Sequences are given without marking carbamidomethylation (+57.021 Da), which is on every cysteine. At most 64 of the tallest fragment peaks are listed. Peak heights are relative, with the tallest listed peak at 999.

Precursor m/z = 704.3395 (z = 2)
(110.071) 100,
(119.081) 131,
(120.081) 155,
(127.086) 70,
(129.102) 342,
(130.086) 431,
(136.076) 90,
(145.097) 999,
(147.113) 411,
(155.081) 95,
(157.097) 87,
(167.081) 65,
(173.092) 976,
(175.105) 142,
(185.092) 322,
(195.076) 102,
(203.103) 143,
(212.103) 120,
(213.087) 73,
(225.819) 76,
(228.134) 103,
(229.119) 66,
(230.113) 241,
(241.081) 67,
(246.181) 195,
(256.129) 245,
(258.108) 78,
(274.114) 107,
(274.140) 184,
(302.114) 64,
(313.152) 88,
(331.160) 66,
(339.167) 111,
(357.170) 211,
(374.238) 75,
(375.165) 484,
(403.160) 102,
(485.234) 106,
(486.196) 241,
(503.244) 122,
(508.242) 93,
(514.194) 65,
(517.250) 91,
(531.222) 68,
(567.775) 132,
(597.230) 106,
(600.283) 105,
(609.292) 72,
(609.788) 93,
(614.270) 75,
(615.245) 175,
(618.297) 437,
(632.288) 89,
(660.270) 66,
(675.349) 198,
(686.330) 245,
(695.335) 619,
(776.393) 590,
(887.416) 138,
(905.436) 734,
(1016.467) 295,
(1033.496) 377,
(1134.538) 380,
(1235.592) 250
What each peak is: 147.113 -> y1 +K | 246.181 -> y2 +V | 374.238 -> y3 +Q | 675.349 -> y6 +D(-h2o)GF | 776.393 -> y7 +T | 905.436 -> y8 +E | 1033.496 -> y9 +Q | 517.250 -> y9++ | 1134.538 -> y10 +T | 567.775 -> y10++ | 1235.592 -> y11 +T | 618.297 -> y11++ | 173.092 -> b2 +TA | 274.140 -> b3 +T | 503.244 -> b5 +TQ | 632.288 -> b6 +E | 129.102 -> y1-H2O | 130.086 -> y1-NH3 | 887.416 -> y8-H2O | 1016.467 -> y9-NH3 | 508.242 -> y9-H2O++ | 609.292 -> y11-H2O++ | 609.788 -> y11-NH3++ | 155.081 -> b2-H2O | 256.129 -> b3-H2O | 485.234 -> b5-H2O | 614.270 -> b6-H2O | 145.097 -> a2 | 695.335 -> precursor-H2O++ | 185.092 -> int(TT-H2O) | 203.103 -> int(TT) | 212.103 -> int(TQ-H2O) | 228.134 -> int(QV) | 230.113 -> int(TQ) | 258.108 -> int(QE) | 302.114 -> int(D(-h2o)GF) | 313.152 -> int(TTQ-H2O) | 331.160 -> int(TTQ) | 403.160 -> int(TD(-h2o)GF) | 120.081 -> F immonium
Suggested sequence: TATTQETD(-h2o)GFQVK
Confidence in the match: favoured, 80%
Other contenders: something unlisted (outside chance, 20%)
Measured neutral mass: 1406.664 Da

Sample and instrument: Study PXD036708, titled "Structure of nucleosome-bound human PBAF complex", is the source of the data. organism=Homo sapiens. Recorded for this sample: strain: Expi293F; material: purified recombinant PBAF complex bound to acetylated nucleosome; treatment: DSS cross-linking with ADP-BeF3. Digestion enzyme: trypsin. Measured on Q Exactive (HCD).